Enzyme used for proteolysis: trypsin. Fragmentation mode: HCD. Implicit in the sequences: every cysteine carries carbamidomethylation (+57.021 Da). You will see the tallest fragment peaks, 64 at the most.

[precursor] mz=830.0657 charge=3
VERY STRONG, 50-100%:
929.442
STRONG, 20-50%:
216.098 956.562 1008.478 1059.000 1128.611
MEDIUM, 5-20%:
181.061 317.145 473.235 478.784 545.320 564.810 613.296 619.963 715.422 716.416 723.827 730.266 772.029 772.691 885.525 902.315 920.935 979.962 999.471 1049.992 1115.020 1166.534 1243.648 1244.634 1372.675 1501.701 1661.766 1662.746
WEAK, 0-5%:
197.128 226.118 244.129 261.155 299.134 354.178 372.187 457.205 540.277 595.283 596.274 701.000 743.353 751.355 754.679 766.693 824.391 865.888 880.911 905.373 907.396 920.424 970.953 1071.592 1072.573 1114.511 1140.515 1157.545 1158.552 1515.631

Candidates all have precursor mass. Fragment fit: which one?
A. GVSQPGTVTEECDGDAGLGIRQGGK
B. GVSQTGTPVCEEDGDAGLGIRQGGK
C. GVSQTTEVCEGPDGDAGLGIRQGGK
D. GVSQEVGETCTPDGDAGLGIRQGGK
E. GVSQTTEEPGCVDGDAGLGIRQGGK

The answer is B, GVSQTGTPVCEEDGDAGLGIRQGGK.

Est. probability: 0.99
Peak annotations: y18²⁺ = 929.44, y21²⁺ = 1059.00, y20²⁺ = 1008.48, y12 = 1128.61, y10 = 956.56, int(SQ) = 216.10, y7 = 715.42, y21-H2O²⁺ = 1049.99, y19²⁺ = 979.96, y20-H2O²⁺ = 999.47, int(PVCEED) = 730.27, y9 = 885.53, y16 = 1661.77, y23²⁺ = 1166.53, y10²⁺ = 478.78, b7-H2O = 613.30, y14 = 1372.68, y18-NH3²⁺ = 920.94, y13 = 1243.65, b5 = 473.24, y5 = 545.32, y15 = 1501.70, int(SQT) = 317.15, y12²⁺ = 564.81, b22²⁺+i = 1115.02, y18-H2O²⁺ = 920.42, y3 = 261.16, b4 = 372.19, y17²⁺ = 880.91, p-NH3³⁺ = 824.39, b3-H2O = 226.12, int(SQT-H2O) = 299.13, b4-H2O = 354.18, int(PV) = 197.13, y19-H2O²⁺ = 970.95, b22²⁺ = 1114.51, y23-H2O²⁺ = 1157.55, y11 = 1071.59, b3 = 244.13, y15²⁺ = 751.36